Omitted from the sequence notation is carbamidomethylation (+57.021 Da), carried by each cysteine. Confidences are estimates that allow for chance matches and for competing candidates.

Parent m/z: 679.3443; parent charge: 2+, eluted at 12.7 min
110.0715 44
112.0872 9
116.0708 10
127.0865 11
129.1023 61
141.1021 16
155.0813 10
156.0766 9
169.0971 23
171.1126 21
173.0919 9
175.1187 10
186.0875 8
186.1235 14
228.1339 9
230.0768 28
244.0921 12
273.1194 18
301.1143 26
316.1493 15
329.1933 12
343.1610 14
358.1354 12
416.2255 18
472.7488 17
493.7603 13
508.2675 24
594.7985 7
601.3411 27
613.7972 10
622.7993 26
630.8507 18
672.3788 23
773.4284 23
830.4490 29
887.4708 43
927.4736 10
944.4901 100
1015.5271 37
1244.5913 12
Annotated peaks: y1 (175.1187), y3 (329.1933), y4 (416.2255), y6 (601.3411), y7 (672.3788), y8 (773.4284), y9 (830.4490), y10 (887.4708), y11 (944.4901), y11++ (472.7488), y12 (1015.5271), y12++ (508.2675), y15 (1244.5913), y15++ (622.7993), b2 (171.1126), b3 (228.1339), b4 (343.1610), y15-H2O++ (613.7972), int(GP-CO) (127.0865), int(GP) (155.0813), int(TA) (173.0919), int(AGG) (186.0875), int(GK) (186.1235), int(GGD) (230.0768), int(GDA) (244.0921), int(GGGT) (273.1194), int(GGDA) (301.1143), R-NH3 immonium (112.0872)
Top candidate: IGGDAGGGTAGKSGPR
Match probability: 99%
Molecular formula: C54H92N20O21 | Calculated monoisotopic mass: 1356.6746 Da | Protein: E3 ubiquitin-protein ligase MARCHF9 (MARCHF9, Q86YJ5) | Taxon: Homo sapiens

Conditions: The biological source of the sample is Homo sapiens. Fragmentation mode: HCD.